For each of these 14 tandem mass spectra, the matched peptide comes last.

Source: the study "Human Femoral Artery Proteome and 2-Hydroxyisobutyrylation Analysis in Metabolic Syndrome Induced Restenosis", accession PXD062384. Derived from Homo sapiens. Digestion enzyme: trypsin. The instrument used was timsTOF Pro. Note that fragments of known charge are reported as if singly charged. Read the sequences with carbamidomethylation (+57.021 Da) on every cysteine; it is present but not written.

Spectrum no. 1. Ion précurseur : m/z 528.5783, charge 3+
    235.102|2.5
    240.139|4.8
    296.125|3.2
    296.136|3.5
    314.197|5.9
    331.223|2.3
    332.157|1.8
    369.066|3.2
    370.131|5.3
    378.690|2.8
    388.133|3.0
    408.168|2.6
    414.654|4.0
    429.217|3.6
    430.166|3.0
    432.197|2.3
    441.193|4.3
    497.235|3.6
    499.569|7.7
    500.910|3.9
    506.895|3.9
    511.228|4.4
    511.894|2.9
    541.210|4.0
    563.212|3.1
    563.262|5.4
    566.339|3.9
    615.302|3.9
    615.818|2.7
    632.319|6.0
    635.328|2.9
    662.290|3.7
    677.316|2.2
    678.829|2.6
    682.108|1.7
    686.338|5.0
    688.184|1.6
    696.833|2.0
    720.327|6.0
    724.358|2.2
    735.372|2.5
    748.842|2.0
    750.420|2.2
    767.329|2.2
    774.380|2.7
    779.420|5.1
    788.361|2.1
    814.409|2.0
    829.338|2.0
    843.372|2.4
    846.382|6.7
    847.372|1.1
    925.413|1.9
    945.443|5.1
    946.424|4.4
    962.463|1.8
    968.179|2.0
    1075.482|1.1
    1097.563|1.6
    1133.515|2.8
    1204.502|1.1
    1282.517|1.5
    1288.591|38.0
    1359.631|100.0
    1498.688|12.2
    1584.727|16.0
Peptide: SHAYYVCAWDRR 99%
Chemical formula: C70H98N22O19S
Monoisotopic mass: 1582.7099 Da
Ions assigned: 296.14 b3; 314.20 y2-NH3; 331.22 y2; 429.22 y3-NH3; 432.20 y6^2; 441.19 b7^2; 499.57 y11^3; 563.26 y8^2; 615.30 y4-NH3; 632.32 y4; 686.34 y5-NH3; 748.84 y11^2; 846.38 y6-NH3; 945.44 y7-NH3; 962.46 y7; 1288.59 y9; 1359.63 y10

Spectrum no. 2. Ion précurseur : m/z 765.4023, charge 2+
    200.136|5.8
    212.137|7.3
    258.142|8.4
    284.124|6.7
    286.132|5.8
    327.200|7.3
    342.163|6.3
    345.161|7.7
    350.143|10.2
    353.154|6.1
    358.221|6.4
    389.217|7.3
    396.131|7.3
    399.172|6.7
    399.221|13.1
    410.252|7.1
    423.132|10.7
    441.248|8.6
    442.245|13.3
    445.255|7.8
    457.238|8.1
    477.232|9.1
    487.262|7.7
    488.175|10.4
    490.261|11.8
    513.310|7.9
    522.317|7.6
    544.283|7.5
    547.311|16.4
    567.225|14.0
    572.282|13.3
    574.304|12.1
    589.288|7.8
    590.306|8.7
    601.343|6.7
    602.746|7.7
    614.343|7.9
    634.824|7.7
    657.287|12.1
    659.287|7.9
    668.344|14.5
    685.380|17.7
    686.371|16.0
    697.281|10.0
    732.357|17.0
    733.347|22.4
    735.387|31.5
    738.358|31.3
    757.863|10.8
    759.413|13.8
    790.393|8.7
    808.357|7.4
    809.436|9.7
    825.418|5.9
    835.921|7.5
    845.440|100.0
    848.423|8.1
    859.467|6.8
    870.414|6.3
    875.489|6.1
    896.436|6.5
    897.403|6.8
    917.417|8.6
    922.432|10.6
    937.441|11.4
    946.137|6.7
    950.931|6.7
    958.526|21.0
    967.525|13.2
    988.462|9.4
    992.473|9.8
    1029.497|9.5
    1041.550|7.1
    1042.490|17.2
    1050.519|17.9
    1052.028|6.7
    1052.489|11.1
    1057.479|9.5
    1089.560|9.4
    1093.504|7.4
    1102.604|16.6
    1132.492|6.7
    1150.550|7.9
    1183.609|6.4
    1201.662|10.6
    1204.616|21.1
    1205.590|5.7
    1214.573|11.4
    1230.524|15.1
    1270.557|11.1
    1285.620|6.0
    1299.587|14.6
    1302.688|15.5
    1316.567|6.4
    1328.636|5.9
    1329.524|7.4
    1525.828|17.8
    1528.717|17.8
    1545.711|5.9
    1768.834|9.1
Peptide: NIVNMLINENEVK 99%
Chemical formula: C65H112N18O22S
Monoisotopic mass: 1528.7919 Da
Ions assigned: 200.14 a2; 327.20 b3; 345.16 int VNM; 358.22 int MLI; 441.25 b4; 572.28 b5; 668.34 b6-NH3; 685.38 b6; 732.36 y6; 845.44 y7; 958.53 y8; 1041.55 b9; 1089.56 y9; 1302.69 y11

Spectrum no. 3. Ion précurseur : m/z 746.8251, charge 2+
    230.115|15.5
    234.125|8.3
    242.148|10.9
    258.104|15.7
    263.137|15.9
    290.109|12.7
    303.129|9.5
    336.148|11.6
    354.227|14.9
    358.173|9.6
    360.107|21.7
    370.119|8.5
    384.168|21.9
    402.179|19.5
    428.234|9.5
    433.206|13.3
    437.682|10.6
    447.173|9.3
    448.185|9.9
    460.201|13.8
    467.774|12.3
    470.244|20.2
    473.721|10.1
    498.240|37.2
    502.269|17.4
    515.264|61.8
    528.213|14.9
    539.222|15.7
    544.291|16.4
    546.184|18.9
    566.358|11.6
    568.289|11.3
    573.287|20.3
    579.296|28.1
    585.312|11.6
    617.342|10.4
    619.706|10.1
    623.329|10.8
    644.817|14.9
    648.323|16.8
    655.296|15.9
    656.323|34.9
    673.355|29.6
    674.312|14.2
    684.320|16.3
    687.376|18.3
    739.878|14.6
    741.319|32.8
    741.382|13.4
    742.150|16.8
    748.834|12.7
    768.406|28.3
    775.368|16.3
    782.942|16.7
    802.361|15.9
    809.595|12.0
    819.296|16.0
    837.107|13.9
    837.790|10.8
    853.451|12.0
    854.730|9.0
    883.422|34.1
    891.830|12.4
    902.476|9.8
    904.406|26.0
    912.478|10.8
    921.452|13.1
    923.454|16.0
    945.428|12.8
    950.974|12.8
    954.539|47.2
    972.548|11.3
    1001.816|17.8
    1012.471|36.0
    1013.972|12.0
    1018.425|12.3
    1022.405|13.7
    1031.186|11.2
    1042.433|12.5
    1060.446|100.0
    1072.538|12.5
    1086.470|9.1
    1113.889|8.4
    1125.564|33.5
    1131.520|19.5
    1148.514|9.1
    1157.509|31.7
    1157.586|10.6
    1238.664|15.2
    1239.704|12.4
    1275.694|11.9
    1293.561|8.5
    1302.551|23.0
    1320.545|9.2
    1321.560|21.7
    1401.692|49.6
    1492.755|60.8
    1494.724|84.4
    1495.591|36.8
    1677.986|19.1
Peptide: QLCLWDEDPYPG 99%
Chemical formula: C67H93N15O22S
Monoisotopic mass: 1491.6340 Da
Ions assigned: 242.15 b2; 384.17 b3-H2O; 402.18 b3; 433.21 y4; 498.24 b4-NH3; 515.26 b4; 684.32 b5-NH3; 945.43 b7; 1042.43 b8-H2O; 1060.45 b8; 1157.51 b9; 1302.55 b10-H2O; 1320.55 b10

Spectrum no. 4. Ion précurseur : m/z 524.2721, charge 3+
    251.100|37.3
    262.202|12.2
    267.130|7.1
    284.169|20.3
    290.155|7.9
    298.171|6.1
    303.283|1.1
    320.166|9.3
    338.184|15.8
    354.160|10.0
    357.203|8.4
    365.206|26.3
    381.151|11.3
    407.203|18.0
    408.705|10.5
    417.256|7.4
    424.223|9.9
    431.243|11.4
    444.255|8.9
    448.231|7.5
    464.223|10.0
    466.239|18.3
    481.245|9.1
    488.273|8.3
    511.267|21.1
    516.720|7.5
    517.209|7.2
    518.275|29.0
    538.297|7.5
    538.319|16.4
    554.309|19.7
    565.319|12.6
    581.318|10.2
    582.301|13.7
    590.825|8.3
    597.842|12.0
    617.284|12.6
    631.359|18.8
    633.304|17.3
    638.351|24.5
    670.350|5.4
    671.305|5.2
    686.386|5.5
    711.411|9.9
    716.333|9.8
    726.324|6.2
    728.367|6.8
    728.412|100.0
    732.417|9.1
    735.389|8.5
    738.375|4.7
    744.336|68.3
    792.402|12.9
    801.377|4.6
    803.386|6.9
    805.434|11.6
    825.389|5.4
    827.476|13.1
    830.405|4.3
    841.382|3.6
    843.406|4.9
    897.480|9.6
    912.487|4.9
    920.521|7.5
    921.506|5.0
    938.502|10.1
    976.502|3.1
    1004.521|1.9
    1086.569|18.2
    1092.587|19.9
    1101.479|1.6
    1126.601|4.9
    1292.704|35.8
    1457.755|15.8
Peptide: DYLSHQVPISFHK 99%
Chemical formula: C73H107N19O20
Monoisotopic mass: 1569.7940 Da
Ions assigned: 251.10 a2; 284.17 y2; 338.18 int LSH; 431.24 y3; 518.28 y4; 538.30 y9-NH3^2; 581.32 y10-H2O^2; 631.36 y5; 638.35 y11-NH3^2; 726.32 b6-H2O; 728.41 y6; 744.34 b6; 825.39 b7-H2O; 827.48 y7; 843.41 b7; 938.50 y8-NH3; 1092.59 y9; 1292.70 y11

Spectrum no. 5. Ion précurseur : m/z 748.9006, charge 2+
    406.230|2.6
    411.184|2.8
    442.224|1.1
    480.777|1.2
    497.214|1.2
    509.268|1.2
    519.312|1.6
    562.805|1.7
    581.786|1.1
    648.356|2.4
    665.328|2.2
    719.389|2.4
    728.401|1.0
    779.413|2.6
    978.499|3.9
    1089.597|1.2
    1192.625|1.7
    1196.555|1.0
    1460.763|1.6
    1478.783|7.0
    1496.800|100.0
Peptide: KTGSYGALAEITASK 90%
Chemical formula: C65H109N17O23
Monoisotopic mass: 1495.7882 Da
Ions assigned: 406.23 y4; 480.78 y10^2; 519.31 y5; 648.36 y6; 665.33 b7; 719.39 y7; 978.50 b10; 1192.63 b12; 1496.80 p

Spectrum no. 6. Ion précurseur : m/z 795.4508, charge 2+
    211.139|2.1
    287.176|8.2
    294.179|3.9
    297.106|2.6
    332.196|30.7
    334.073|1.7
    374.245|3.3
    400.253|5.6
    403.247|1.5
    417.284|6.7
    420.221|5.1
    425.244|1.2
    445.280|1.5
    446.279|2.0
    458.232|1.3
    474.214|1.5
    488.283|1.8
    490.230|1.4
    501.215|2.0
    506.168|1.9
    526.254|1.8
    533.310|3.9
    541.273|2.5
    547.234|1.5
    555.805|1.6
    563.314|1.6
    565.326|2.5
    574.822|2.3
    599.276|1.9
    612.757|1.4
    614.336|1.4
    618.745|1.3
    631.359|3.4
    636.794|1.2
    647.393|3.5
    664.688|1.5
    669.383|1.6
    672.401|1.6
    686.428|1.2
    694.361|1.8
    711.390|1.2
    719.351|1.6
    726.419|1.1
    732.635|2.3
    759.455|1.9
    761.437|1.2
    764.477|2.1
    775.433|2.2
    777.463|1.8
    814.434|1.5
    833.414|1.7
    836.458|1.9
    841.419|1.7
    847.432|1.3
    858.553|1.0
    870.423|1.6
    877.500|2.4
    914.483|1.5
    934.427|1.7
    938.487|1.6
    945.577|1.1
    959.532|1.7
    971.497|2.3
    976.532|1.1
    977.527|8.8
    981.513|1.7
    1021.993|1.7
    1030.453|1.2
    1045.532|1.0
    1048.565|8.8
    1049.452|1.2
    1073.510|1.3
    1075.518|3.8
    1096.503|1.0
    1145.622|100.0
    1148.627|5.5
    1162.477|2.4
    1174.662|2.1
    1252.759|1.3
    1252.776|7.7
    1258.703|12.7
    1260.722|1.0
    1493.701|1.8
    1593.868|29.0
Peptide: ALFLPATTEILSWK 99%
Chemical formula: C77H120N16O20
Monoisotopic mass: 1588.8865 Da
Ions assigned: 332.20 b3; 374.25 int LFL; 417.28 a4; 420.22 y3; 445.28 b4; 533.31 y4; 775.43 y6; 977.53 y8; 1048.57 y9; 1145.62 y10; 1258.70 y11

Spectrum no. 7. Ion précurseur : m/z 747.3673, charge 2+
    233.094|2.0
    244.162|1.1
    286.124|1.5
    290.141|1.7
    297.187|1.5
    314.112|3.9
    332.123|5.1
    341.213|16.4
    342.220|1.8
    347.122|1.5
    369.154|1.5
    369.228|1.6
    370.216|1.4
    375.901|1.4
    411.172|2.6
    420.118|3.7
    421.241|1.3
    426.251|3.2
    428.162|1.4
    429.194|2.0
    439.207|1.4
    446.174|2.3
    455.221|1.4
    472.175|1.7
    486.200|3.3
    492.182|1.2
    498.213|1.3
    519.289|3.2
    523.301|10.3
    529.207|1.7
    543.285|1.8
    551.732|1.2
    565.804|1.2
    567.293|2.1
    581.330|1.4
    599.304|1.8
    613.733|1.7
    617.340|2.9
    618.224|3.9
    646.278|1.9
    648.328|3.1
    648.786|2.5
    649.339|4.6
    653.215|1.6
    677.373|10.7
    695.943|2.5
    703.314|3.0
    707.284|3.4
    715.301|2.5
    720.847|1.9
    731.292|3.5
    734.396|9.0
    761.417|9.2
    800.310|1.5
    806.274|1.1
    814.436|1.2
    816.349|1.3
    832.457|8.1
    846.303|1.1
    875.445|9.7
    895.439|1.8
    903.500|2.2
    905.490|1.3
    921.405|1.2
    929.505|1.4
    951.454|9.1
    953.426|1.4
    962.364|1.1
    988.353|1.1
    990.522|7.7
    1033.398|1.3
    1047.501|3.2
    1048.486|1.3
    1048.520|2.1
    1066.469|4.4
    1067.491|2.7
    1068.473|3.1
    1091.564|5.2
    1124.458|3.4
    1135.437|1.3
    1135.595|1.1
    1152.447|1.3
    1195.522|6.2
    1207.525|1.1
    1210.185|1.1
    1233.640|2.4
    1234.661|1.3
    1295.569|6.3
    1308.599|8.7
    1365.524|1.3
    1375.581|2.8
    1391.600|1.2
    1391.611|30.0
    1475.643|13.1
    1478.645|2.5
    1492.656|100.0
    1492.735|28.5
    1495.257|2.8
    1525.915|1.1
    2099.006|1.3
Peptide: EMAATSAAIETATAR 90%
Chemical formula: C60H104N18O24S
Monoisotopic mass: 1492.7192 Da
Ions assigned: 233.09 a2; 314.11 b3-H2O; 332.12 b3; 486.20 b5-H2O; 519.29 y5; 648.33 y6; 715.30 b8-H2O; 761.42 y7; 814.44 y8-H2O; 832.46 y8; 903.50 y9; 990.52 y10; 1091.56 y11; 1233.64 y13

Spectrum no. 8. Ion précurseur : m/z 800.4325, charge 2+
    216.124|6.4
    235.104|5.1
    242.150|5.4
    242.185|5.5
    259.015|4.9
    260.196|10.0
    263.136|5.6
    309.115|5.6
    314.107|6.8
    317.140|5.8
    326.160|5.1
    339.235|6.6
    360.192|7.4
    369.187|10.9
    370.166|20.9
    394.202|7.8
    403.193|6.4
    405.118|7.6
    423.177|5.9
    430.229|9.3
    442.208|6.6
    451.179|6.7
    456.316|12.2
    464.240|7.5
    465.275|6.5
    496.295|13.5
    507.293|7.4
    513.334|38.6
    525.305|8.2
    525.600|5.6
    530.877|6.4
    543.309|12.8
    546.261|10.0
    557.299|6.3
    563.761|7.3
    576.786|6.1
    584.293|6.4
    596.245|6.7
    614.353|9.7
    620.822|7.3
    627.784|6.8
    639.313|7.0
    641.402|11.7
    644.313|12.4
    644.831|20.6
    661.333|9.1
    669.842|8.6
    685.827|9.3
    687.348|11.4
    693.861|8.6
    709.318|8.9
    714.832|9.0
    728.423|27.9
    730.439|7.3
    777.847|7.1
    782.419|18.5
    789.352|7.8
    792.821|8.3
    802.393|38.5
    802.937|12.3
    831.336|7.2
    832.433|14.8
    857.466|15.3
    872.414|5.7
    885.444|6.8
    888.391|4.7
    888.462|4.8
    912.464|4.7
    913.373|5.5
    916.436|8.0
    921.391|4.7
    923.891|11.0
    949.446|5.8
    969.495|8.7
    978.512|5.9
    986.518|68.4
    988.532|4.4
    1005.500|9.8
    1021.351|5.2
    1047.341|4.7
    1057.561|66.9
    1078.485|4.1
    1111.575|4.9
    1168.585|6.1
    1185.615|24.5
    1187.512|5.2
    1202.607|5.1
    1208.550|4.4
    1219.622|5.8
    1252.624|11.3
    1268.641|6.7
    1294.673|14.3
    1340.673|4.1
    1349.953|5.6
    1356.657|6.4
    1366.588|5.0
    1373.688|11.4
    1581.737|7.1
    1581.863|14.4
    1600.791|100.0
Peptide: LLSTQAEESQGPVLK 99%
Chemical formula: C69H118N18O25
Monoisotopic mass: 1598.8516 Da
Ions assigned: 242.19 y2-H2O; 260.20 y2; 430.23 int LSTQ; 456.32 y4; 513.33 y5; 525.31 b5-H2O; 543.31 b5; 584.29 y11-H2O^2; 614.35 b6; 641.40 y6; 687.35 y13^2; 728.42 y7; 857.47 y8; 969.50 y9-NH3; 986.52 y9; 1057.56 y10; 1168.59 y11-NH3; 1185.62 y11; 1268.64 y12-H2O; 1340.67 b13; 1356.66 y13-NH3; 1373.69 y13

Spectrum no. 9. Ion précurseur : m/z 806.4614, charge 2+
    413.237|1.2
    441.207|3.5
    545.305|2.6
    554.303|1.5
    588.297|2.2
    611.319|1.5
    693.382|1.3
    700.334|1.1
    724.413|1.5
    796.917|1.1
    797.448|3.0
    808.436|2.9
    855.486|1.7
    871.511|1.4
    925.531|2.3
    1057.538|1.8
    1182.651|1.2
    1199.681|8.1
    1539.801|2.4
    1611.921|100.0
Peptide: LLADSAVAGLRPVSSR 90%
Chemical formula: C69H122N22O22
Monoisotopic mass: 1610.9104 Da
Ions assigned: 413.24 b4; 545.31 y5; 693.38 y14^2; 797.45 p-H2O^2; 871.51 y8; 925.53 y9-NH3; 1182.65 y12-NH3; 1199.68 y12; 1611.92 p

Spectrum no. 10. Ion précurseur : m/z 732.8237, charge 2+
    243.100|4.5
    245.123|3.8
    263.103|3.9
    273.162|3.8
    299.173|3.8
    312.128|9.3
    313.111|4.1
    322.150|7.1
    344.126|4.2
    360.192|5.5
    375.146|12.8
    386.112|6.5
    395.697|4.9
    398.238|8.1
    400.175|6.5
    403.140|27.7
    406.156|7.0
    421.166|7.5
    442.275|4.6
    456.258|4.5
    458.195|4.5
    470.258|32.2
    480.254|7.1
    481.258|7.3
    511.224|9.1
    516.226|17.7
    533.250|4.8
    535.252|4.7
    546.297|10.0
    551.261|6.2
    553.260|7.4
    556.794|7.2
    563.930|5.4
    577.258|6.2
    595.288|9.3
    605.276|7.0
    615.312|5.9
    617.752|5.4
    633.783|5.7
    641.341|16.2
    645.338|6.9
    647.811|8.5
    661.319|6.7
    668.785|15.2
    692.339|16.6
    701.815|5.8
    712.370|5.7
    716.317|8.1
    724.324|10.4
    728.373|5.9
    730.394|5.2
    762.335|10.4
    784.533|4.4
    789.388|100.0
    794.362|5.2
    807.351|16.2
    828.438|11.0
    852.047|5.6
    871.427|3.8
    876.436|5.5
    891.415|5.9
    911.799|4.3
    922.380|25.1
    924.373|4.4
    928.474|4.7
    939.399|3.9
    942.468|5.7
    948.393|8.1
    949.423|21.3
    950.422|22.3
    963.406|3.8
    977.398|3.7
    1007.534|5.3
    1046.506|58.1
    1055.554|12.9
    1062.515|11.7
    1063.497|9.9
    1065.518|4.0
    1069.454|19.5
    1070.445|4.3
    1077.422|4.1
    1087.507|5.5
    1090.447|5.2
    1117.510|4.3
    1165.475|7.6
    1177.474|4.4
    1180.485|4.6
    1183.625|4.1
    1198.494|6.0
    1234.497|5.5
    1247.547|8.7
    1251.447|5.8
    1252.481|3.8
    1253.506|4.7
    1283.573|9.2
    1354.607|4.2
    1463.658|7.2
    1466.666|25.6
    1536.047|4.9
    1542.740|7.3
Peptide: NQCLCPPDFTGR 99%
Chemical formula: C60H93N19O20S2
Monoisotopic mass: 1463.6286 Da
Ions assigned: 375.15 a3; 386.11 b3-NH3; 403.14 b3; 480.25 y4; 516.23 b4; 595.29 y5; 692.34 y6; 789.39 y7; 949.42 y8; 950.42 y8 13C; 1062.52 y9

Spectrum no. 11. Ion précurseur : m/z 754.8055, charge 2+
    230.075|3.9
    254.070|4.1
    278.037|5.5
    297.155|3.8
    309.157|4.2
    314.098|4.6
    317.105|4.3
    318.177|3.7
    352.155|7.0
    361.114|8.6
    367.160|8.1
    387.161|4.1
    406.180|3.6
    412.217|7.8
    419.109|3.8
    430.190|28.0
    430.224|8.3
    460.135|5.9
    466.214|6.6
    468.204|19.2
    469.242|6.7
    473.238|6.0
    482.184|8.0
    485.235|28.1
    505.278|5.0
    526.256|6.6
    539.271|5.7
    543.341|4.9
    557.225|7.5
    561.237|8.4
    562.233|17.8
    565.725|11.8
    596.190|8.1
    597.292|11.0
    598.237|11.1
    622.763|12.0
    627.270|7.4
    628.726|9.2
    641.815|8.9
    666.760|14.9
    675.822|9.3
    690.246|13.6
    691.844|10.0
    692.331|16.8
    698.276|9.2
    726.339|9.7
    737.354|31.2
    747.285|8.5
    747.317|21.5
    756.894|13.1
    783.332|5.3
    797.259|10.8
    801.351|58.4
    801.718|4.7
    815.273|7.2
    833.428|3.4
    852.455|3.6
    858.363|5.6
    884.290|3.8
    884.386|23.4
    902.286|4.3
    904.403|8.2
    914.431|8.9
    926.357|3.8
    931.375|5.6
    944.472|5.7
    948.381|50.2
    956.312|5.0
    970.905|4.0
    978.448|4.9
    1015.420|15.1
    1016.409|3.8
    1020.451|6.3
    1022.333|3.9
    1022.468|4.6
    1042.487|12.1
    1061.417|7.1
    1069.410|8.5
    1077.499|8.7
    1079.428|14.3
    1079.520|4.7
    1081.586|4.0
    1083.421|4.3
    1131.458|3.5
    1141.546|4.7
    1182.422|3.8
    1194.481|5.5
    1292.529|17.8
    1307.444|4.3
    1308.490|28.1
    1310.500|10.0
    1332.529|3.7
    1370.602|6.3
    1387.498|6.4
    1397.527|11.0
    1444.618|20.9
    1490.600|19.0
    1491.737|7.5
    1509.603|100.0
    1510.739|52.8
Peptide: LSNDMM[Oxidation]GSYAEM[Oxidation]K 90%
Chemical formula: C60H97N15O24S3
Monoisotopic mass: 1507.5993 Da
Ions assigned: 297.16 b3-H2O; 430.19 b4; 561.24 b5; 690.25 b6-H2O; 698.28 y12^2; 737.35 y7-CH4SO; 747.29 b7-H2O; 783.33 y7-H2O; 801.35 y7; 884.39 y8-CH4SO; 931.38 y8-NH3; 948.38 y8; 1061.42 y9-H2O; 1069.41 b10-NH3; 1079.43 y9; 1308.49 y11

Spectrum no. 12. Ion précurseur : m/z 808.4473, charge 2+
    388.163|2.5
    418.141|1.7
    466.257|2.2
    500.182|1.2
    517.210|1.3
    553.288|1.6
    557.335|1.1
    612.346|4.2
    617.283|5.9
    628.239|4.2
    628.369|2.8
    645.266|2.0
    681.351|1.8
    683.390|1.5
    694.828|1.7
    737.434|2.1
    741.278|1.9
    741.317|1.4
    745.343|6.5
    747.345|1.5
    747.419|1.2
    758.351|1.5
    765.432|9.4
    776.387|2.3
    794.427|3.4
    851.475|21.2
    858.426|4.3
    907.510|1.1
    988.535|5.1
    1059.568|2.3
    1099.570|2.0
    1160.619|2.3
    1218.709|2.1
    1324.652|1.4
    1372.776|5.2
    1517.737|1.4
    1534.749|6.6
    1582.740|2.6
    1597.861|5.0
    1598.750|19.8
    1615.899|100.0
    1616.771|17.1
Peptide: KDVLTAHPAAPGPVSR 90%
Chemical formula: C71H118N22O21
Monoisotopic mass: 1614.8842 Da
Ions assigned: 557.34 b5; 612.35 y6; 628.37 b6; 683.39 y7; 737.43 a7; 747.42 b7-H2O; 765.43 b7; 851.48 y9; 988.54 y10; 1059.57 y11; 1160.62 y12; 1372.78 y14; 1615.90 p

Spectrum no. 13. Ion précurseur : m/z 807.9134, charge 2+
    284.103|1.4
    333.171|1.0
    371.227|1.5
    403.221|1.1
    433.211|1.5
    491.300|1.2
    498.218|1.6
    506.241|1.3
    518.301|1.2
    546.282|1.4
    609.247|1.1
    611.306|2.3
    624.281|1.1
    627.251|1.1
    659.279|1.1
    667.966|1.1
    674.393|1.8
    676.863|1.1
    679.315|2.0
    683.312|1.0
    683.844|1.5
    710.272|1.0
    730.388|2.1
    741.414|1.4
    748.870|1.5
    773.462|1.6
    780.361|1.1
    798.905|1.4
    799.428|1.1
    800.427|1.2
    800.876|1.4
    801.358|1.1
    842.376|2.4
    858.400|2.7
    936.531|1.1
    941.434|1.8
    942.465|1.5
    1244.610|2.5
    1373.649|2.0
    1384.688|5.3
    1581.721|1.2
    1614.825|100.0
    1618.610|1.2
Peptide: KIEFGVVYSCVEGK 90%
Chemical formula: C73H115N17O22S
Monoisotopic mass: 1613.8123 Da
Ions assigned: 371.23 b3; 518.30 b4; 674.39 b6; 679.32 y6; 773.46 b7; 798.91 p-H2O^2; 842.38 y7; 936.53 b8; 941.43 y8; 1244.61 y11; 1373.65 y12; 1614.83 p

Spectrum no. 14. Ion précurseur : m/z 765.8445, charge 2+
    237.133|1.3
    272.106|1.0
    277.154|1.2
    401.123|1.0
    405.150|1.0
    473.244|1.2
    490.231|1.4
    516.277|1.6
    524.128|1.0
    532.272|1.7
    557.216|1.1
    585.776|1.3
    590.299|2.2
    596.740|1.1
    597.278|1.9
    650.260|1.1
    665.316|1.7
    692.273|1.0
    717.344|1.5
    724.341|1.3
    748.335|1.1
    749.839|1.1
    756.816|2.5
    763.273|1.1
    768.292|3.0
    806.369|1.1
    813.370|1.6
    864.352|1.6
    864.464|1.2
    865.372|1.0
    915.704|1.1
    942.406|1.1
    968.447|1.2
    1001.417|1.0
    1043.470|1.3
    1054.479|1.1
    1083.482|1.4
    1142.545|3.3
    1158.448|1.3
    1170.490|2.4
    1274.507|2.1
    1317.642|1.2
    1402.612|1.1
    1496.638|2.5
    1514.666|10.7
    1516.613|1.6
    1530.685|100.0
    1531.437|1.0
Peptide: KFVEYCDVNNDK 90%
Chemical formula: C66H99N17O23S
Monoisotopic mass: 1529.6820 Da
Ions assigned: 490.23 y4; 864.35 y7; 942.41 b7; 1402.61 y11; 1530.69 p